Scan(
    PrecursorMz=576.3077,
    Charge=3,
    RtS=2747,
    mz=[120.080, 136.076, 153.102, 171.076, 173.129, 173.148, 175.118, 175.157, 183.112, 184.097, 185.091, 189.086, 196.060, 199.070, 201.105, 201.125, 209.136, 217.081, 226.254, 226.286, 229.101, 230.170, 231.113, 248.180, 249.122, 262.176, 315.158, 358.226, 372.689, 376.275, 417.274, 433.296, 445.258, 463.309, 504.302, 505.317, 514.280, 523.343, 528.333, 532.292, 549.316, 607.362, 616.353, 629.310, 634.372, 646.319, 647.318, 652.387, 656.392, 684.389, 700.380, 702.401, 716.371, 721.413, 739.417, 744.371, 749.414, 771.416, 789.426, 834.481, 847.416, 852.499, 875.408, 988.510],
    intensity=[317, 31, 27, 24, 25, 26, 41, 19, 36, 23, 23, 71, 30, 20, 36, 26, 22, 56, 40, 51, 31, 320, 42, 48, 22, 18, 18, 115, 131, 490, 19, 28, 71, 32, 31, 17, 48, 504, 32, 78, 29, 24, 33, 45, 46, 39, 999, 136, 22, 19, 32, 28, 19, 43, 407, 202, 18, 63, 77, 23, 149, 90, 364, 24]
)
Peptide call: (tmt)-QSSDPMLSEFK(tmt) (0.99)
Modified residues: a TMT 6/10/11-plex tag on the N-terminus and a TMT 6/10/11-plex tag on K11
Formula: C70[13C]8H125N15[15N]2O24S
Theoretical neutral mass: 1725.9013 Da
Precursor error: -0.0 ppm
Explained intensity: 81%
Bonds covered: 10 of 10
Protein: Rho guanine nucleotide exchange factor 1 (ARHGEF1, Q92888)
Protein positions: 629-639
Species: Homo sapiens
Residues whose order the peaks leave open: none
Peak annotations:
120.080 → imm(F)
173.129 → LS-CO internal
183.112 → LS-H2O internal
189.086 → SE-CO internal
199.070 → SE-H2O internal
201.105 → PM-CO internal
201.125 → LS internal
217.081 → SE internal
229.101 → PM internal
230.170 → tag ion
262.176 → y2++
358.226 → b1
376.275 → y1
445.258 → b2
504.302 → a3
514.280 → b3-H2O
523.343 → y2
532.292 → b3
629.310 → b4-H2O
634.372 → y3-H2O
647.318 → b4
652.387 → y3
716.371 → a5
721.413 → y4-H2O
739.417 → y4
744.371 → b5
834.481 → y5-H2O
847.416 → a6
852.499 → y5
875.408 → b6

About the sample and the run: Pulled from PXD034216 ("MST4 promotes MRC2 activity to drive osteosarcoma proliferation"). The sample material stems from Homo sapiens. Protease: trypsin. MS instrument: Orbitrap Fusion | fragmentation: HCD.